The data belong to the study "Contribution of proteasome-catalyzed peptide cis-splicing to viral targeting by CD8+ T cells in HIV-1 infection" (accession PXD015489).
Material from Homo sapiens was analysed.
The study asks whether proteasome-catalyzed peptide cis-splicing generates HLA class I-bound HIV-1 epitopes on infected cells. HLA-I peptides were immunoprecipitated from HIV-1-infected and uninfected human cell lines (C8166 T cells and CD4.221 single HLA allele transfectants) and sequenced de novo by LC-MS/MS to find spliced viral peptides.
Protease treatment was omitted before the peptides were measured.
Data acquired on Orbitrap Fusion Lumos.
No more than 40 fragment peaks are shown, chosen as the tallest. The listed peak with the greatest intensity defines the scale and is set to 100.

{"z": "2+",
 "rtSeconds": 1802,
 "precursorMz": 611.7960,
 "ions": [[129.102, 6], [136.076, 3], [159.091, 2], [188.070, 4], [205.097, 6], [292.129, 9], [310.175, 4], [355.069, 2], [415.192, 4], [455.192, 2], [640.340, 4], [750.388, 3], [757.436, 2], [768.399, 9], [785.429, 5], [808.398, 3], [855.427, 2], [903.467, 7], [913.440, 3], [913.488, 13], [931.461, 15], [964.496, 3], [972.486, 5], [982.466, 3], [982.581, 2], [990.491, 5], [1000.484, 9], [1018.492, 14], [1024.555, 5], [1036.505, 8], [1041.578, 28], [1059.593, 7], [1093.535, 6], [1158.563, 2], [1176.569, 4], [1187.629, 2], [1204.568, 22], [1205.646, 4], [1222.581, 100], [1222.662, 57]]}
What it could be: {"EERPKQYSW": "99%"}
Modified residues: none; Chemical formula: C55H79N15O17; Calculated mass: 1221.5778 Da; Error: -0.3 ppm; Backbone bonds with an ion: 7 of 8; Source protein: Protein XRP2 (RP2, O75695); Location: 21-29; Species: Homo sapiens; Order not fixed by the main ion series: P4-K5
Labelled peaks:
- 136.076: imm(Y)
- 159.091: imm(W)
- 205.097: y1
- 292.129: y2
- 415.192: b3
- 455.192: y3
- 640.340: b5
- 750.388: b6-H2O
- 768.399: b6
- 808.398: y6
- 903.467: a7
- 931.461: b7
- 964.496: y7
- 1000.484: b8-H2O
- 1018.492: b8
- 1093.535: y8
- 1222.581: precursor